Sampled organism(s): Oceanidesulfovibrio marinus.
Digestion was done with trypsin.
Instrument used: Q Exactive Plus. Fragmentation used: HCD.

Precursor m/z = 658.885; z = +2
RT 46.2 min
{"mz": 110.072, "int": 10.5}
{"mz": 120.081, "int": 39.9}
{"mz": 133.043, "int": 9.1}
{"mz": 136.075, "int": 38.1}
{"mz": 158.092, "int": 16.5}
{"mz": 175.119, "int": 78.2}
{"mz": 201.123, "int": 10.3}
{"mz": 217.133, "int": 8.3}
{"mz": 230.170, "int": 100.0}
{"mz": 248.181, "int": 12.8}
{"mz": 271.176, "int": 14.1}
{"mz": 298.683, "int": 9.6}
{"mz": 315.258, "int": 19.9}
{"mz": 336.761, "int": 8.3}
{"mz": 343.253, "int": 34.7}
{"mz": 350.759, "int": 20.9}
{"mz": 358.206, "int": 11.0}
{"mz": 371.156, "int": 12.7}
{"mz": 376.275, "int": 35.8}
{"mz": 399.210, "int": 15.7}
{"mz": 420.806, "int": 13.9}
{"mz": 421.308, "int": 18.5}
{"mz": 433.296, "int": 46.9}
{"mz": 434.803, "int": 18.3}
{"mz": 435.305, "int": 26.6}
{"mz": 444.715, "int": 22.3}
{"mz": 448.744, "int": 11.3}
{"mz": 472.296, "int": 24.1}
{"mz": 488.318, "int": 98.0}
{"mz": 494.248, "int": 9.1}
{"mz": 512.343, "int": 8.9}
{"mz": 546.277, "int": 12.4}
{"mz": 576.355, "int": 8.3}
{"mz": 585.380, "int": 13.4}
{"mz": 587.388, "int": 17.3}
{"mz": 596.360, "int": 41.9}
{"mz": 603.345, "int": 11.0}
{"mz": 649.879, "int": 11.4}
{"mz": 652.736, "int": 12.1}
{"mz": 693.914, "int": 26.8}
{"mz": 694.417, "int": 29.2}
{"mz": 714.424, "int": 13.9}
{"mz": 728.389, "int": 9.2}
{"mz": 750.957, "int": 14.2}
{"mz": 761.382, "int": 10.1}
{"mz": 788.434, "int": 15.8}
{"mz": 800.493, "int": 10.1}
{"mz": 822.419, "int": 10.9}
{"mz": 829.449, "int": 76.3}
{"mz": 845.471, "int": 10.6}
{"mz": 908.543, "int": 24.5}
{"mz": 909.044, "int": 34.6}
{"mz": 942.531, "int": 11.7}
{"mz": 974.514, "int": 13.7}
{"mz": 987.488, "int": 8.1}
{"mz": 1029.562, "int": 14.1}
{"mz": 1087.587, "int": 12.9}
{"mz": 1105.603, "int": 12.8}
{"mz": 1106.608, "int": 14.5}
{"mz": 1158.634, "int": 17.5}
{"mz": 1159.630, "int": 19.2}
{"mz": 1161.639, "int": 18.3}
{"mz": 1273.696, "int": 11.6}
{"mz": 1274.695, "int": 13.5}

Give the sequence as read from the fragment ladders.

A precursor at m/z 658.885 with charge 2+ means a neutral mass of 1315.755 Da.

y ladder, read from the C-terminal end, beginning with water plus a proton (19.018):
y1 175.119: +156.101 = R
y ion 488.318: +313.199 = a stretch of undetermined residues
y ion 603.345: +115.027 = D
y ion 845.471: +242.126 = possibly E + L/I (order not shown)
y ion 974.514: +129.043 = E
Between the last y ion and the whole peptide (MH+): 342.25 = L/I with the terminal +229.16

b ladder from the N-terminus, baseline proton = 1.007:
b1 343.253: +342.246 = L/I with the terminal +229.16
b2 472.296: +129.043 = E
b3 585.380: +113.084 = L/I
b4 714.424: +129.044 = E
b5 829.449: +115.025 = D
b6 942.531: +113.082 = L/I
b7 1029.562: +87.031 = S
Last b -> MH+ - H2O (whole peptide): 269.19 = possibly L/I + R (order not shown)

Joining the ladders at b 1029.562 and y 175.119: 113.09 = L/I

So the match is [TMT6plex]-LELEDLSLR, and its mass works out to 1315.755 Da. These steps cannot tell L from I.

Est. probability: 99%
Fragment assignments:
y1: 175.119
y4: 488.318
y5: 603.345
y7: 845.471
y8: 974.514
b1: 343.253
b2: 472.296
b3: 585.380
b4: 714.424
b5: 829.449
b6: 942.531
b7: 1029.562
y1-NH3: 158.092
y2-NH3: 271.176
y3-NH3: 358.206
a1: 315.258
prec-H2O++: 649.879
whole tag: 230.170